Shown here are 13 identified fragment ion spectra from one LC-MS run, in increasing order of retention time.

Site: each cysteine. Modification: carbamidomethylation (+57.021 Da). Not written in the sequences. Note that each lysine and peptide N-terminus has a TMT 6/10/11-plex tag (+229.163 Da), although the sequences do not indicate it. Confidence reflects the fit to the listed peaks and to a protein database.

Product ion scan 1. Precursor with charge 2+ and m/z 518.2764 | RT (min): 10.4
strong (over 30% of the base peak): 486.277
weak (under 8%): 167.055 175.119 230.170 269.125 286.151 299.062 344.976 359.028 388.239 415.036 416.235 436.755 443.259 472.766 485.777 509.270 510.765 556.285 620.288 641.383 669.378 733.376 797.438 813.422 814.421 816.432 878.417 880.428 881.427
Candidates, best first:
- GEM[Oxidation]GLQR	90%
Fragment assignments:
- 486.28: parent-CH4SO++
- 175.12: y1
- 669.38: b5-CH4SO
- 388.24: a2
- 797.44: b6-CH4SO
- 733.38: b5
- 620.29: b4
- 416.24: b2
- 230.17: whole tag
- 509.27: parent-H2O++
- 286.15: y2-NH3

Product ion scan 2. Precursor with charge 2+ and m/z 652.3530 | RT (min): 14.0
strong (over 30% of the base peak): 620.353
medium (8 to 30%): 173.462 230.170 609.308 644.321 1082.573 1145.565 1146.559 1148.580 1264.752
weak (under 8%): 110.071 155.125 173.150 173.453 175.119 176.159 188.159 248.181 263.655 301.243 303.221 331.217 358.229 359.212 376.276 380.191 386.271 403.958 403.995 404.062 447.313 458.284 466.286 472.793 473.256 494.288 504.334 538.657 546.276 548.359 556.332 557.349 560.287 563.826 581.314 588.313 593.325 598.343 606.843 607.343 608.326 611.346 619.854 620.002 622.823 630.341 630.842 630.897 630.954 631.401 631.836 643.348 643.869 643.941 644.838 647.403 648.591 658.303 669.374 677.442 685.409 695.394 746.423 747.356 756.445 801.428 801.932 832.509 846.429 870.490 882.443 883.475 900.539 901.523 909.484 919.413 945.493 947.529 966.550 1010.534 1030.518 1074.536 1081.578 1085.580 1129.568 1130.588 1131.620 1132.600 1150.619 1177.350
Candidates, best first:
- EVVQANCVR	90%
Fragment assignments:
- 230.17: whole tag
- 175.12: y1
- 331.22: a1
- 846.43: y7
- 643.35: parent-H2O++
- 870.49: b6
- 359.21: b1
- 945.49: y8
- 458.28: b2
- 756.45: b5
- 685.41: b4
- 1030.52: b7
- 557.35: b3
- 747.36: y6

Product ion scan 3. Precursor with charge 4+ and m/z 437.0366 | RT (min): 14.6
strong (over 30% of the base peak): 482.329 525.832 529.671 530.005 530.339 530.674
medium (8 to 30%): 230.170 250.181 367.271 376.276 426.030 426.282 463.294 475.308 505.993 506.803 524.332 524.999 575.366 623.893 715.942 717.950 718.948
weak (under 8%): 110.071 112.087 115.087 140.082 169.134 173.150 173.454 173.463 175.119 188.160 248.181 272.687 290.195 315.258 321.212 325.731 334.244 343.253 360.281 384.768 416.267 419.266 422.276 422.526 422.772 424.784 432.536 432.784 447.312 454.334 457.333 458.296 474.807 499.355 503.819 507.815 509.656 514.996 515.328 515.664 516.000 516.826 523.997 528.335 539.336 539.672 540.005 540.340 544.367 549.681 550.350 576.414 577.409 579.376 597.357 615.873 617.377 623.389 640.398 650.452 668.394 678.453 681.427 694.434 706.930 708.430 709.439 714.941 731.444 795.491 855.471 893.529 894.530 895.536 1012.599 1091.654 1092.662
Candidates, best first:
- LRPVTTDKK	99%
Fragment assignments:
- 525.83: y5++
- 482.33: b2-NH3
- 230.17: whole tag
- 623.89: y7++
- 475.31: y4++
- 506.80: b7++
- 367.27: y2++
- 250.18: b2++
- 575.37: y6++
- 376.28: y1
- 424.78: y3++
- 678.45: b4-NH3
- 343.25: b1
- 290.20: b3-NH3++
- 499.36: b2
- 432.54: parent-H2O++++
- 1012.60: b7
- 416.27: y7+++
- 432.78: parent-NH3++++
- 579.38: b3-NH3
- 516.83: y5-H2O++
- 112.09: immonium R-NH3
- 315.26: a1

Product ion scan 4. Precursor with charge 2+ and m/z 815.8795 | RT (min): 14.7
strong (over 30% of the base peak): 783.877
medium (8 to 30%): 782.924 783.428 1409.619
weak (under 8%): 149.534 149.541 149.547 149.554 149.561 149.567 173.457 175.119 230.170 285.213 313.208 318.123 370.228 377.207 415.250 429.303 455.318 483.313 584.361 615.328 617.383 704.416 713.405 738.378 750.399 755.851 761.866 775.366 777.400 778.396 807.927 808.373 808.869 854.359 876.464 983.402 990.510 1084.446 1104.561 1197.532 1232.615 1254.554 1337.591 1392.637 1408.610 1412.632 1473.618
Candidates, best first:
- M[Oxidation]GITEYNNQCR	90%
Fragment assignments:
- 783.88: parent-CH4SO++
- 1254.55: y10
- 230.17: whole tag
- 1084.45: y8
- 854.36: y6
- 713.41: b5-CH4SO
- 983.40: y7
- 175.12: y1
- 483.31: b3-CH4SO
- 990.51: b7-CH4SO
- 1392.64: b10-CH4SO
- 777.40: b5
- 318.12: y2-NH3
- 876.46: b6-CH4SO
- 377.21: b1
- 1197.53: y9
- 1232.62: b9-CH4SO
- 370.23: b2-CH4SO
- 584.36: b4-CH4SO

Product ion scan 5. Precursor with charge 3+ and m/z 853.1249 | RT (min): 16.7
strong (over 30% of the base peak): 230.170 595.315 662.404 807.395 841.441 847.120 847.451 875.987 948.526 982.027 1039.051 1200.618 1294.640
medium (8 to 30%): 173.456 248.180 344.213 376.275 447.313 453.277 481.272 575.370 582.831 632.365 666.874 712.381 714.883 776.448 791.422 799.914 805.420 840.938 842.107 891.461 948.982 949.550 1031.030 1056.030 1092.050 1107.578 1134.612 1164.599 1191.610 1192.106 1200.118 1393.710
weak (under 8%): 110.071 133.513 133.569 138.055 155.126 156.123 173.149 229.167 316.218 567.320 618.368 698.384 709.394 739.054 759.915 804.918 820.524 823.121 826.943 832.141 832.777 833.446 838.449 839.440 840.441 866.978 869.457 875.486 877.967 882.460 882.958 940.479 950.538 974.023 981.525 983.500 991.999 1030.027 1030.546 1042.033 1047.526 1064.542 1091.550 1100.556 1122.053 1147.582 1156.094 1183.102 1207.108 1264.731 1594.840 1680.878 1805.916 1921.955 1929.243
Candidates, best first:
- NHNPDKVCWATNSQAK	99%
Fragment assignments:
- 847.45: parent-NH3+++
- 982.03: y13++
- 875.99: y11++
- 595.32: b3
- 230.17: whole tag
- 807.40: b5
- 847.12: parent-H2O+++
- 841.44: b10++ iso1
- 948.53: y7
- 662.40: y4
- 1294.64: y9
- 1039.05: y14++
- 376.28: y1
- 840.94: b10++
- 712.38: b8++
- 344.21: b1
- 776.45: y5
- 632.37: b7++
- 481.27: b2
- 1134.61: y8
- 1107.58: y15++
- 805.42: b9++
- 447.31: y2
- 582.83: b6++
- 891.46: b11++
- 575.37: y3
- 1056.03: b14++
- 1092.05: b15++ iso1
- 453.28: a2
- 1393.71: y10
- 992.00: b13++
- 567.32: a3
- 882.96: b11-H2O++ iso1
- 1680.88: b10
- 1091.55: b15++
- 316.22: a1
- 882.46: b11-H2O++
- 866.98: y11-H2O++
- 110.07: immonium H

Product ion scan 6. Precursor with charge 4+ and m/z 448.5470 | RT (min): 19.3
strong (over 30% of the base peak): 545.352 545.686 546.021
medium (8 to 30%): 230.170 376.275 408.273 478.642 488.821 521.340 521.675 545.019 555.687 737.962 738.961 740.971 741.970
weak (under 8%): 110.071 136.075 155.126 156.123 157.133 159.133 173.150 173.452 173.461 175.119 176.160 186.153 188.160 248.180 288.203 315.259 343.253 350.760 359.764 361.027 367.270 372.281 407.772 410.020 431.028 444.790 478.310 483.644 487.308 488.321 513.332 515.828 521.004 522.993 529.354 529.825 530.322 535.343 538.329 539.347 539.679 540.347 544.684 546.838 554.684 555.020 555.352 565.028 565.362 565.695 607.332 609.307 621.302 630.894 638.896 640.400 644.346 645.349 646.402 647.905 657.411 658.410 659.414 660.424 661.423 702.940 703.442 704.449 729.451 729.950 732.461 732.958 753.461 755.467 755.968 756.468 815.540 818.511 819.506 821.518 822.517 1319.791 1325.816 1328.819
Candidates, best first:
- LKDGWKK	90%
Fragment assignments:
- 488.82: y4++
- 408.27: b3++
- 230.17: whole tag
- 376.28: y1
- 483.64: y6+++
- 343.25: b1
- 315.26: a1
- 350.76: b2++
- 815.54: b3
- 367.27: y2++
- 530.32: b5++ iso1
- 529.83: b5++

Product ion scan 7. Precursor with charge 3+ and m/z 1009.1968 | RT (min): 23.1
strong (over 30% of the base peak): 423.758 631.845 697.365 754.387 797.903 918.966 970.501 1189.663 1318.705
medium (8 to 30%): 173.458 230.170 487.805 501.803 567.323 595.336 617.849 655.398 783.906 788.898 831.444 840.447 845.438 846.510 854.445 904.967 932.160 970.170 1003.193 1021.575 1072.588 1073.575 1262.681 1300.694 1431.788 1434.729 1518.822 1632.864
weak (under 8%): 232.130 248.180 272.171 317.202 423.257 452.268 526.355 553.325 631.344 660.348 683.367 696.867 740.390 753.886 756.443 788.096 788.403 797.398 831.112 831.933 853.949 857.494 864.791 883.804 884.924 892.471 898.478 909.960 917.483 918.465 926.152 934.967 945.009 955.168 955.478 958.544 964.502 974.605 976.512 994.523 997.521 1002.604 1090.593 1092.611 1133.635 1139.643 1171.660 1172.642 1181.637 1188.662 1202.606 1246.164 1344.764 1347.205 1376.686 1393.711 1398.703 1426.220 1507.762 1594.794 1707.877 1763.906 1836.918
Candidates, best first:
- SGKDGVMEMNSIEPAKETTTNV	99%
Fragment assignments:
- 1189.66: y9
- 797.90: b11++
- 918.97: b13++
- 754.39: b10++
- 631.85: b8++
- 423.76: b4++
- 1318.71: y10
- 697.37: b9++
- 788.90: b11-H2O++
- 854.45: b12++
- 845.44: b12-H2O++
- 230.17: whole tag
- 1003.19: parent-H2O+++
- 846.51: b4
- 567.32: b7++
- 1021.58: y7
- 501.80: b6++
- 1300.69: y10-H2O
- 1262.68: b8
- 595.34: y9++
- 1431.79: y11
- 655.40: internal EPAK
- 1518.82: y12
- 1632.86: y13
- 1836.92: b13
- 1092.61: y8
- 1002.60: b6
- 857.49: internal PAKETT
- 1393.71: b9
- 909.96: b13-H2O++
- 1507.76: b10
- 1181.64: b16++
- 1133.64: b7
- 526.36: internal PAK
- 1594.79: b11
- 1171.66: y9-H2O
- 1172.64: y9-NH3
- 756.44: internal PAKET
- 974.61: a6
- 232.13: y2
- 1246.16: b17++
- 1707.88: b12
- 1763.91: y14
- 317.20: b1
- 1376.69: b9-NH3
- 452.27: b5++
- 1347.21: b19++

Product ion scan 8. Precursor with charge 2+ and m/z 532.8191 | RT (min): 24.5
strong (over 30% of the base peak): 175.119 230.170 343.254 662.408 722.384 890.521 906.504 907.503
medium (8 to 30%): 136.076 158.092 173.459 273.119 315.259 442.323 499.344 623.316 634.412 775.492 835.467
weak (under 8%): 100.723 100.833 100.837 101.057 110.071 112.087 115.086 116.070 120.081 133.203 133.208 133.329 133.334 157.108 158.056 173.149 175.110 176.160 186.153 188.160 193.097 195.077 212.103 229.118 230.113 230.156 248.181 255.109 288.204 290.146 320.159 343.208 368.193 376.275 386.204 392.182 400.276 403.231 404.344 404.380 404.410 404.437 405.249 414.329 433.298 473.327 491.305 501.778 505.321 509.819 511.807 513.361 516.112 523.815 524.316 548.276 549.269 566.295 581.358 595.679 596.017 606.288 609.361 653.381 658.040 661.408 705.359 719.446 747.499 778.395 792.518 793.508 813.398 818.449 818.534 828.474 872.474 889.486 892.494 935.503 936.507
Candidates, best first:
- LVGYLDR	99%
Fragment assignments:
- 175.12: y1
- 890.52: b6
- 662.41: b4
- 230.17: whole tag
- 722.38: y6
- 343.25: b1
- 499.34: b3
- 775.49: b5
- 315.26: a1
- 273.12: y2-NH3
- 442.32: b2
- 623.32: y5
- 634.41: a4
- 136.08: immonium Y
- 158.09: y1-NH3
- 112.09: immonium R-NH3
- 524.32: parent-H2O++ iso1
- 386.20: y3-NH3
- 414.33: a2
- 523.82: parent-H2O++
- 290.15: y2
- 747.50: a5
- 229.12: internal LD
- 705.36: y6-NH3
- 403.23: y3
- 566.30: y4
- 157.11: y1-H2O
- 606.29: y5-NH3
- 549.27: y4-NH3
- 392.18: internal YLD
- 320.16: internal VGY

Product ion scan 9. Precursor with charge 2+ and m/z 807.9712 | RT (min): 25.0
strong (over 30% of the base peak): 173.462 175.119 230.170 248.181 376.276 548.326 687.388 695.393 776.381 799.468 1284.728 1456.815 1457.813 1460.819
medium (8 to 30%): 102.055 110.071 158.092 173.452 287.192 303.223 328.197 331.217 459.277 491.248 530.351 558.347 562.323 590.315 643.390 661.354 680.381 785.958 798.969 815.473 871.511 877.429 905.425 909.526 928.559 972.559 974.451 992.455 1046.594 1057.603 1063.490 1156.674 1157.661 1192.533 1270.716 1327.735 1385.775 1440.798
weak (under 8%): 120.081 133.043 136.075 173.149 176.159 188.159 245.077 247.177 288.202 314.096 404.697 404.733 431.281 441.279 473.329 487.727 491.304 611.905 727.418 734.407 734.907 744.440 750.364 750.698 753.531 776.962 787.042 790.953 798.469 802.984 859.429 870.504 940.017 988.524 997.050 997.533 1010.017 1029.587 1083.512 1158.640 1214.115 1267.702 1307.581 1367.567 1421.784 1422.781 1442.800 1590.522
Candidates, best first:
- TQVELATGQLGLR	99%
Fragment assignments:
- 230.17: whole tag
- 799.47: parent-NH3++
- 175.12: y1
- 687.39: b4
- 1284.73: y12
- 1057.60: y10
- 331.22: b1
- 928.56: y9
- 798.97: parent-H2O++
- 1156.67: y11
- 871.51: b6
- 459.28: b2
- 558.35: b3
- 815.47: y8
- 102.06: immonium E
- 972.56: b7
- 1270.72: b10
- 1327.74: b11
- 303.22: a1
- 530.35: a3
- 643.39: y6
- 328.20: y3-NH3
- 158.09: y1-NH3
- 288.20: y2
- 744.44: y7
- 1029.59: b8
- 1267.70: y12-NH3
- 727.42: y7-NH3
- 431.28: a2
- 441.28: y4-NH3

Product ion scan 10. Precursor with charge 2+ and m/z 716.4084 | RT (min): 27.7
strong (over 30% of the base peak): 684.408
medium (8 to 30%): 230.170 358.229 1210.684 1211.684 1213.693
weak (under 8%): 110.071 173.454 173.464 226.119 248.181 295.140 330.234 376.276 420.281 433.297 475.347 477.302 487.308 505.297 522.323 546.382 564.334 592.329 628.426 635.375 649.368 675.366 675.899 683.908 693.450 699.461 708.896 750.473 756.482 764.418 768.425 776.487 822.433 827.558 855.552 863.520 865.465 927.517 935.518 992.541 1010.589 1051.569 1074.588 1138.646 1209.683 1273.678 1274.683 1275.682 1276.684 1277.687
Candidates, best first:
- QFSM[Oxidation]FLGK	90%
Fragment assignments:
- 684.41: parent-CH4SO++
- 230.17: whole tag
- 358.23: b1
- 433.30: y2
- 1010.59: y7-CH4SO
- 863.52: y6-CH4SO
- 376.28: y1
- 505.30: b2
- 546.38: y3
- 330.23: a1
- 693.45: y4
- 592.33: b3
- 776.49: y5-CH4SO
- 935.52: b6-CH4SO
- 822.43: b5-CH4SO
- 477.30: a2
- 564.33: a3
- 675.37: b4-CH4SO
- 992.54: b7-CH4SO
- 927.52: y6
- 1074.59: y7

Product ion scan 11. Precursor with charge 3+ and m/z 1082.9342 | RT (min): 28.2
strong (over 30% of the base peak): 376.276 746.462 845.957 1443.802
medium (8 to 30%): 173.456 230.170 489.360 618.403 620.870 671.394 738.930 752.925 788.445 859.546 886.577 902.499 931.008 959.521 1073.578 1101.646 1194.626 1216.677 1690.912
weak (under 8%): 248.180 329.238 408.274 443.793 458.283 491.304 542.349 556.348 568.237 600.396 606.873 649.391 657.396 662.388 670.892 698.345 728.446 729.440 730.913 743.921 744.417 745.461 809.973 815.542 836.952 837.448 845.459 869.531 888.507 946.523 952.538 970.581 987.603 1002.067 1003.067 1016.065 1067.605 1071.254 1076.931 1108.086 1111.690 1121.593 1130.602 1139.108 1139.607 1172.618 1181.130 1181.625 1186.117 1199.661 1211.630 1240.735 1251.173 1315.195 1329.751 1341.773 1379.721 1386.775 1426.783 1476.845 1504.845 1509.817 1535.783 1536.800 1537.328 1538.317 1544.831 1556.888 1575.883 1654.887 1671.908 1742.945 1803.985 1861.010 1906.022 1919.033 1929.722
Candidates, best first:
- VEKAPQETYADIGGLDNQIQEIK	99%
Fragment assignments:
- 845.96: b11++
- 746.46: y4
- 376.28: y1
- 1443.80: y11
- 859.55: y5
- 902.50: b12++
- 620.87: b7++
- 752.93: b9++
- 230.17: whole tag
- 618.40: y3
- 959.52: b14++
- 788.45: b10++
- 671.39: b8++
- 489.36: y2
- 1073.58: b16++
- 886.58: b4
- 931.01: b13++
- 1101.65: y7
- 1216.68: y8
- 1690.91: b11
- 1194.63: b18++
- 1016.07: b15++
- 987.60: y6
- 1556.89: y12
- 815.54: b3
- 1386.78: y10
- 443.79: b4++
- 1076.93: parent-H2O+++
- 1130.60: b17++
- 729.44: y4-NH3
- 1742.95: y14
- 970.58: y6-NH3
- 1111.69: b6
- 1341.77: b8
- 556.35: b6++
- 458.28: b2
- 1671.91: y13
- 1186.12: b18-NH3++
- 1240.74: b7
- 744.42: b9-NH3++
- 837.45: b11-NH3++
- 743.92: b9-H2O++
- 1504.85: b9
- 329.24: b1
- 1329.75: y9
- 1575.88: b10
- 1803.99: b12
- 1426.78: y11-NH3
- 662.39: b8-H2O++
- 408.27: b3++
- 728.45: y4-H2O
- 836.95: b11-H2O++
- 1315.20: b20++
- 1379.72: b21++
- 1906.02: y15
- 600.40: y3-H2O
- 1251.17: b19++
- 1476.85: a9
- 1121.59: b17-H2O++
- 1861.01: b13
- 1654.89: y13-NH3
- 1199.66: y8-NH3

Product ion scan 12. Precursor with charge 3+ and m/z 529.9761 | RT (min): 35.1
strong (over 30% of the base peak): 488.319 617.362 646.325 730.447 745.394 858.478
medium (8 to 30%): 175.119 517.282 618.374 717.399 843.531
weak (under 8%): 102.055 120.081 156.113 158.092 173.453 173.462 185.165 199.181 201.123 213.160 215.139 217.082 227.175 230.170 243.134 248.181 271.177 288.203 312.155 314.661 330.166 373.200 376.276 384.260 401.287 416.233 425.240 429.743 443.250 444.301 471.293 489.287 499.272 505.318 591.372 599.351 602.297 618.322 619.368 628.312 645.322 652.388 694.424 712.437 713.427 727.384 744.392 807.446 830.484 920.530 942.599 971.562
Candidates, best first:
- GETEVILESILR	99%
Fragment assignments:
- 646.33: b4
- 745.39: b5
- 730.45: y6
- 617.36: y5
- 488.32: y4
- 858.48: b6
- 843.53: y7
- 717.40: a5
- 175.12: y1
- 517.28: b3
- 599.35: y5-H2O
- 271.18: y2-NH3
- 288.20: y2
- 199.18: internal IL-CO
- 401.29: y3
- 499.27: b3-H2O
- 243.13: internal LE
- 416.23: b2
- 215.14: internal LE-CO
- 102.06: immonium E
- 312.16: internal TEV-H2O
- 942.60: y8
- 330.17: internal TEV
- 830.48: a6
- 227.18: internal IL
- 712.44: y6-H2O
- 185.17: internal VI-CO
- 727.38: b5-H2O
- 230.17: whole tag
- 628.31: b4-H2O
- 971.56: b7
- 201.12: internal SI
- 158.09: y1-NH3
- 443.25: internal TEVI
- 384.26: y3-NH3
- 213.16: internal VI
- 217.08: internal ES
- 489.29: a3
- 471.29: y4-NH3

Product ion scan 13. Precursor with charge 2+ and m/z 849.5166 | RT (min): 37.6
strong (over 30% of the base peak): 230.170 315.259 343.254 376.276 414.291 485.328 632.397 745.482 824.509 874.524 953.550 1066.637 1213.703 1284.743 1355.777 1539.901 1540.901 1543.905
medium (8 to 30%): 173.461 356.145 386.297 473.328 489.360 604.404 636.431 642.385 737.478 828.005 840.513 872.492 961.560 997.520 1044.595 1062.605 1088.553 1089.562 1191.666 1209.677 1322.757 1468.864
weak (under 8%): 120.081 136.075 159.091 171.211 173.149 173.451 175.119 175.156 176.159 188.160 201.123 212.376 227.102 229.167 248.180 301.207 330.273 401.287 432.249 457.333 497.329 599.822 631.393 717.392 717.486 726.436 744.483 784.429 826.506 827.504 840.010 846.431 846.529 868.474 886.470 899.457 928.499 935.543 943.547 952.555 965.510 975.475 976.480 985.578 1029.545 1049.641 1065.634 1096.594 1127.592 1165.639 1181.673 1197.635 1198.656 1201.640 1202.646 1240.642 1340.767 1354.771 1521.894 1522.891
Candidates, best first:
- LAAFLESTFLK	99%
Fragment assignments:
- 230.17: whole tag
- 376.28: y1
- 343.25: b1
- 485.33: b3
- 414.29: b2
- 1355.78: y10
- 632.40: b4
- 874.52: b6
- 824.51: y5
- 953.55: y6
- 1213.70: y8
- 1066.64: y7
- 1284.74: y9
- 745.48: b5
- 315.26: a1
- 489.36: y2
- 961.56: b7
- 636.43: y3
- 737.48: y4
- 840.51: parent-H2O++
- 1044.60: b8-H2O
- 1322.76: b10
- 1191.67: b9-H2O
- 1062.61: b8
- 1209.68: b9
- 604.40: a4
- 386.30: a2
- 935.54: y6-H2O
- 457.33: a3
- 1181.67: a9
- 846.53: a6
- 120.08: immonium F
- 717.49: a5
- 943.55: b7-H2O

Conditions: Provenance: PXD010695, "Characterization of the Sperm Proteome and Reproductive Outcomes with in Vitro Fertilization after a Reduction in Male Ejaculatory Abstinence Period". The sample analysed here came from Homo sapiens. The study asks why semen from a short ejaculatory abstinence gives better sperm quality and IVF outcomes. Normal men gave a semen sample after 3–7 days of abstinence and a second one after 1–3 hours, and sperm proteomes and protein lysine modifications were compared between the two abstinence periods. Experimental condition: material: sperm from semen; clinical group: normal. enzyme=trypsin. Instrument: Orbitrap Fusion; fragmentation: HCD.